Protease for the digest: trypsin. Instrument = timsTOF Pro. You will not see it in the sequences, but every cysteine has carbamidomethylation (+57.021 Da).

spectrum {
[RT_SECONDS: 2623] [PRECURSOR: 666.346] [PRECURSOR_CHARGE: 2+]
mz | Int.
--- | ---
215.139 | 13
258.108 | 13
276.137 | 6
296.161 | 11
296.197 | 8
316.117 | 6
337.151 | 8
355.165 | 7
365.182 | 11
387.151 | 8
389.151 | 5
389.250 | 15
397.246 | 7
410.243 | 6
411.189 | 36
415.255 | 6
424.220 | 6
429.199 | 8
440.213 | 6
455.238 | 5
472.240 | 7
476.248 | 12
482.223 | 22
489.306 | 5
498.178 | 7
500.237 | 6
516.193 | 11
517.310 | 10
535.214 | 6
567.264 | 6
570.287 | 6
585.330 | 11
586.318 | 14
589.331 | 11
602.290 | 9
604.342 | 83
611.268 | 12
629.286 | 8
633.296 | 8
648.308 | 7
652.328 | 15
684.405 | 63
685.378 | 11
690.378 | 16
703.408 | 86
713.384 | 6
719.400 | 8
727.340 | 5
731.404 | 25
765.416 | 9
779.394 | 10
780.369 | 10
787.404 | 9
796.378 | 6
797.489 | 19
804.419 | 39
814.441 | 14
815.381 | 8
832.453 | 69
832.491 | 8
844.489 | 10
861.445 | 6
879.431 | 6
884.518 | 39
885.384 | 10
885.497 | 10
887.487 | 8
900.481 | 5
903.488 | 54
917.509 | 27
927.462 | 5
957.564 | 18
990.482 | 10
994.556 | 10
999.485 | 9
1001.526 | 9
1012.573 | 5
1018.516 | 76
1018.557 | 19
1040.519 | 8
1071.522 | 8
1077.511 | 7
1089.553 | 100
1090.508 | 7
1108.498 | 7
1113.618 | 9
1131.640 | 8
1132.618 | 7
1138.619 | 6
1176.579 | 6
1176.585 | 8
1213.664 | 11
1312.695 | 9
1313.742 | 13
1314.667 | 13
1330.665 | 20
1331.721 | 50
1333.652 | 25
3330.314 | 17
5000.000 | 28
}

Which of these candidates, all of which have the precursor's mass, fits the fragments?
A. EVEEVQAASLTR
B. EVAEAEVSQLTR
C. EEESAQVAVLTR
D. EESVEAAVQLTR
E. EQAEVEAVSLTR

B: EVAEAEVSQLTR. The b and y ion matches total 1 for A, 10 for B, 1 for C, 4 for D and 2 for E.

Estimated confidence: 99%
Fragment ions:
- 389.250: y3
- 411.189: b4-H2O
- 429.199: b4
- 472.240: a5
- 482.223: b5-H2O
- 500.237: b5
- 517.310: y4
- 604.342: y5
- 611.268: b6-H2O
- 629.286: b6
- 703.408: y6
- 814.441: y7-H2O
- 815.381: b8
- 832.453: y7
- 903.488: y8